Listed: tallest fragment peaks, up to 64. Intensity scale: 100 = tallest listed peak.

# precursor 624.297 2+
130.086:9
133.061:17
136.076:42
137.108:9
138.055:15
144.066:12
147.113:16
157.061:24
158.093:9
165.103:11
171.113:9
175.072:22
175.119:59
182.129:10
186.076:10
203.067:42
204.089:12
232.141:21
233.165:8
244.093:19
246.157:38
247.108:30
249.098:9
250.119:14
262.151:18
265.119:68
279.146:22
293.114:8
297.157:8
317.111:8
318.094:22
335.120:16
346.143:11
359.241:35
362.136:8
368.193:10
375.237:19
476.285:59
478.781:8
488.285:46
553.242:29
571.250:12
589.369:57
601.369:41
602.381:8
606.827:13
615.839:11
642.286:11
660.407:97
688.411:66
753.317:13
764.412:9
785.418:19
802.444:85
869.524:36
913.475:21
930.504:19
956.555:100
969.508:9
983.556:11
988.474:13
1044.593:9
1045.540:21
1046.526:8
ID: SDDQNSLEIAR [very strong, 99%]
Theoretical neutral mass: 1246.5790 Da
Explained intensity: 31%
Bond coverage: 8 of 10
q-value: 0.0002
Taxon: Bombyx mori
Measured neutral mass: 1246.579 Da
Stretches of unproven order: S1-D2, N5-S6
Marked peaks:
130.086:9 "unknown"
133.061:17 "unknown"
136.076:42 "unknown"
137.108:9 "unknown"
138.055:15 "unknown"
144.066:12 "unknown"
147.113:16 "unknown"
157.061:24 "unknown"
158.093:9 "y1-NH3"
165.103:11 "unknown"
171.113:9 "unknown"
175.072:22 "a2"
175.119:59 "y1"
182.129:10 "unknown"
186.076:10 "unknown"
203.067:42 "b2"
204.089:12 "unknown"
232.141:21 "unknown"
233.165:8 "unknown"
244.093:19 "unknown"
246.157:38 "y2"
247.108:30 "unknown"
249.098:9 "unknown"
250.119:14 "unknown"
262.151:18 "unknown"
265.119:68 "unknown"
279.146:22 "unknown"
293.114:8 "unknown"
297.157:8 "unknown"
317.111:8 "unknown"
318.094:22 "b3"
335.120:16 "unknown"
346.143:11 "unknown"
359.241:35 "y3"
362.136:8 "unknown"
368.193:10 "unknown"
375.237:19 "unknown"
476.285:59 "unknown"
478.781:8 "unknown"
488.285:46 "y4"
553.242:29 "unknown"
571.250:12 "unknown"
589.369:57 "unknown"
601.369:41 "y5"
602.381:8 "unknown"
606.827:13 "unknown"
615.839:11 "unknown"
642.286:11 "unknown"
660.407:97 "unknown"
688.411:66 "unknown"
753.317:13 "unknown"
764.412:9 "unknown"
785.418:19 "y7-NH3"
802.444:85 "y7"
869.524:36 "unknown"
913.475:21 "y8-NH3"
930.504:19 "y8"
956.555:100 "unknown"
969.508:9 "unknown"
983.556:11 "unknown"
988.474:13 "unknown"
1044.593:9 "unknown"
1045.540:21 "y9"
1046.526:8 "unknown"

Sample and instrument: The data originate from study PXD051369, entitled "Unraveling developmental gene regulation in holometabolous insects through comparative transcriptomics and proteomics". Sample from Bombyx mori. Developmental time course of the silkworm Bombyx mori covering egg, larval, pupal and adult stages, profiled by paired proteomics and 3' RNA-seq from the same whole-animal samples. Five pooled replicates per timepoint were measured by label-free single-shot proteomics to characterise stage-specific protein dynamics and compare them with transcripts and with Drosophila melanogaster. The sample: material: whole animal; time: pupa, day 3 post-pupation; stage: pupa. Protein digestion was performed with trypsin. MS2 spectra: HCD, acquired on Orbitrap Exploris 480.